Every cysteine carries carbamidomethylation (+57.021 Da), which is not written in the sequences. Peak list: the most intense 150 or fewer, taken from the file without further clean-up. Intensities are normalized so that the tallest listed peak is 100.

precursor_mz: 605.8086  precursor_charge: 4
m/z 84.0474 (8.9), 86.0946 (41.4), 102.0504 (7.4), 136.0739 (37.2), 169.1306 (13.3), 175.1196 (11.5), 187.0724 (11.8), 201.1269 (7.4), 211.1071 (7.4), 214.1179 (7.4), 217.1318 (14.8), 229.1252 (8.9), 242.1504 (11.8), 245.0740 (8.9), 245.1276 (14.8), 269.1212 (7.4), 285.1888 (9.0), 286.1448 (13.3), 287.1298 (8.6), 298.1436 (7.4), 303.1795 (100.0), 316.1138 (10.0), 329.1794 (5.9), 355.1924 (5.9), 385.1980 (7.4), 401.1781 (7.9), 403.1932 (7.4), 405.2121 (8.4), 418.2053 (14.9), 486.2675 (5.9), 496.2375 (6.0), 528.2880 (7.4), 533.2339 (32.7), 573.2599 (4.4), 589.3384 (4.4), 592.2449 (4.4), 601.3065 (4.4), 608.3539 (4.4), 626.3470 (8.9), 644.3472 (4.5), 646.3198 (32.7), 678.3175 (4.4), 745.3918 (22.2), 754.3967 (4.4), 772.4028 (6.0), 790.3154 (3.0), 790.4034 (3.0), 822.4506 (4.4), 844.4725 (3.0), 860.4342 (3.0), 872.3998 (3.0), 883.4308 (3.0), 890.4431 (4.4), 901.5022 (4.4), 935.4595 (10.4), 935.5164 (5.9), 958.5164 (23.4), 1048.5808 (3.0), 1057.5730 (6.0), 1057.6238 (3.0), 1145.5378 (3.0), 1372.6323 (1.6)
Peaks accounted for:
m/z 175.12: y1 +R
m/z 303.18: y2 +Q
m/z 418.21: y3 +D
m/z 533.23: y4 +D
m/z 646.32: y5 +L
m/z 745.39: y6 +V
m/z 844.47: y7 +V
m/z 901.50: y8 +G
m/z 958.52: y9 +G
m/z 1057.57: y10 +V
m/z 245.13: b2 +LM
m/z 486.27: b4 +LQ
m/z 644.35: b6 +SA
m/z 772.40: b7 +Q
m/z 935.46: b8 +Y
m/z 1048.58: b9 +I
m/z 286.14: y2-NH3
m/z 401.18: y3-NH3
m/z 678.32: y13-NH3++
m/z 1145.54: y21-NH3++
m/z 626.35: b6-H2O
m/z 754.40: b7-H2O
m/z 217.13: a2
m/z 601.31: precursor-H2O++++
m/z 187.07: AD internal
m/z 214.12: VGG internal
m/z 242.15: LQ internal
m/z 245.07: DE internal
m/z 316.11: ADE internal
m/z 329.18: LQS internal
m/z 405.21: QYI internal
m/z 84.05: E-H2O immonium
m/z 86.09: L/I immonium
m/z 136.07: Y immonium
Proposed peptides:
#1 LMLQSAQYIADEVGGVVLDDQR [99%]
Formula: C104H170N28O36S
Theoretical neutral mass: 2419.2053 Da
Error: -0.0 ppm
Matched intensity: 76%
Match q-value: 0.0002
Measured neutral mass: 2419.205 Da
Order not fixed by the main ion series: L1-M2, L3-Q4, S5-A6, A10-E12

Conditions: Protease for the digest: trypsin.